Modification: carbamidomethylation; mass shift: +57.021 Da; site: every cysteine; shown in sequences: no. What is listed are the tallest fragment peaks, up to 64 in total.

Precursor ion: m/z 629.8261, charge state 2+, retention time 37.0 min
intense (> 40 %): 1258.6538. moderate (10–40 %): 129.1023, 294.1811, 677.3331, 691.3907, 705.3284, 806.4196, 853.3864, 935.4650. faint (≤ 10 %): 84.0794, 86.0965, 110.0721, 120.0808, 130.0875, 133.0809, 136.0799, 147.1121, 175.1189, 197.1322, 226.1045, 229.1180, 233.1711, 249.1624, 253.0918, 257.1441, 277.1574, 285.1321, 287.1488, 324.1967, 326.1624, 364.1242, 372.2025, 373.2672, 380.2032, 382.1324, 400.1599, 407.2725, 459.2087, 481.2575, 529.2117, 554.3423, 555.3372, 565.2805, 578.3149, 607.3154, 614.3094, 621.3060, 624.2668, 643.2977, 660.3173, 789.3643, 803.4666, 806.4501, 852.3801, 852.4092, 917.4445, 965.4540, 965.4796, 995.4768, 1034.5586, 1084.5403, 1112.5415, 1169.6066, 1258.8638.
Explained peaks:
86.10  imm. L/I
110.07  imm. H
120.08  imm. F
129.10  y1-H2O
130.09  y1-NH3
147.11  y1
197.13  a2
277.16  y2-NH3
294.18  y2
324.20  b3
400.16  int(DHF)
407.27  y3
554.34  y4
621.31  p-NH3^2
691.39  y5
705.33  b6
806.42  y6
852.38  b7
917.44  y7-H2O
935.47  y7
965.48  b8
1112.54  b9
1258.65  p
Matches:
  (pyro)-QLVEDHFLFK	almost certain
Mods: cyclisation to pyroglutamate on the N-terminus; Formula: C61H87N13O16; Calculated mass: 1257.6394 Da; Explained intensity: 58%; Residues whose order the peaks leave open: Q1-V3

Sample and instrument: The sample derives from Schistosoma haematobium. Adult/egg ES from 72 h serum-free Basch culture, tegument by freeze/thaw/vortex, SEA by urea/SDS lysis; OFFGEL fractionation (24 fractions) or in-solution trypsin digest; C18 nanoLC, TripleTOF 5600 DDA (IDA, top 20). Sample details: run type: fraction series; strain: Egyptian strain; extract: OFFGEL fraction, trypsin digest; fraction: 9. The protein sample was treated with trypsin for digestion. Mass spectrometer: TripleTOF 5600.